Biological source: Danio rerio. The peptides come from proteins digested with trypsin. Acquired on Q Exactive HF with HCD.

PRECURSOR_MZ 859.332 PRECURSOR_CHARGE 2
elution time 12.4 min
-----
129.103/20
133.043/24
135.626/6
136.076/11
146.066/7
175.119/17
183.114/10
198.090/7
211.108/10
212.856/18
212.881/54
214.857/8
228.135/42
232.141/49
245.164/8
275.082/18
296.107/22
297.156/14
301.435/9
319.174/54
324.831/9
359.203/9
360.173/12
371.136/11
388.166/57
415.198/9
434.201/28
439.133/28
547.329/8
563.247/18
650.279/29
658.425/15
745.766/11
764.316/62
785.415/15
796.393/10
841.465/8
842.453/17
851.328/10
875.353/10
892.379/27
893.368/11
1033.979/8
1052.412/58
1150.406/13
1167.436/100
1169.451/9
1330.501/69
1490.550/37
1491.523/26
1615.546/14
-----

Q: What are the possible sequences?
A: LNC(+57.02)YDC(+57.02)QNSEDSGR (prob. 0.99)

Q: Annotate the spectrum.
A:
133.043 → imm C(cam)
136.076 → imm Y
175.119 → y1+
211.108 → b2-NH3+
228.135 → b2+
232.141 → y2+
275.082 → internal NC(+57.02)
319.174 → y3+
360.173 → a3+
371.136 → b3-NH3+
388.166 → b3+
434.201 → y4+
439.133 → internal C(+57.02)YD
563.247 → y5+
650.279 → y6+
745.766 → y12++
764.316 → y7+
875.353 → y8-NH3+
892.379 → y8+
1052.412 → y9+
1150.406 → y10-NH3+
1167.436 → y10+
1330.501 → y11+
1490.550 → y12+

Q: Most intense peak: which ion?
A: Assignment for m/z 1167.436: y10+, i.e. the last 10 residues (DCQNSEDSGR), charge 1+.

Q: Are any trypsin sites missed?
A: It has none.

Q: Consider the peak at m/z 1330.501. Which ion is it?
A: m/z 1330.501 is y11+: the last 11 residues (YDCQNSEDSGR), charge 1+.